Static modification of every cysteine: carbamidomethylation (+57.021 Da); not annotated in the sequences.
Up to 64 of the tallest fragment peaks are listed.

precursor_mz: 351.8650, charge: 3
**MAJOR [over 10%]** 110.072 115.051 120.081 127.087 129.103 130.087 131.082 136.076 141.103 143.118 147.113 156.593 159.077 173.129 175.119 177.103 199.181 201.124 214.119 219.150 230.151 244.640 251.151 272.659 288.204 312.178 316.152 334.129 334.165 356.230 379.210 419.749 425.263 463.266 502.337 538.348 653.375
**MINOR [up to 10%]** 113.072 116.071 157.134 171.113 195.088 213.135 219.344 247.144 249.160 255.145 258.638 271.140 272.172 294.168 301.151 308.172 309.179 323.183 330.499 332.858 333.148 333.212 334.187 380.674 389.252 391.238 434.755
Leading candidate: ASK[+114.0429]DLLHR (prob. 0.99)
Modified residues: a diglycine remnant of ubiquitin on K3
Formula: C44H76N16O14
Theoretical neutral mass: 1052.5727 Da
Mass error: +0.5 ppm
Intensity explained: 30%
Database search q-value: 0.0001
Source protein: E3 ubiquitin-protein ligase MYCBP2 (MYCBP2, O75592)
Protein positions: 1919-1926
Species: Homo sapiens
Ion assignments: 110.072 [imm(H)]; 131.082 [a2]; 156.593 [y2^2+]; 159.077 [b2]; 175.119 [y1]; 213.135 [y3^2+]; 294.168 [y2-H2O]; 312.178 [y2]; 425.263 [y3]; 538.348 [y4]; 653.375 [y5]

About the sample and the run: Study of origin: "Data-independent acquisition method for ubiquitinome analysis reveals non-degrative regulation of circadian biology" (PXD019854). Material from Homo sapiens was analysed. Conditions of this sample: strain: U2OS; material: cells; treatment: MG132 (proteasome inhibitor); dose: 10 µM; time: 4 h; medium: DMEM with 10% fetal bovine serum; extract: diGly (K-ε-GG) antibody enrichment; fraction: pool P1. The digest was prepared with trypsin. Acquisition: HCD on Q Exactive.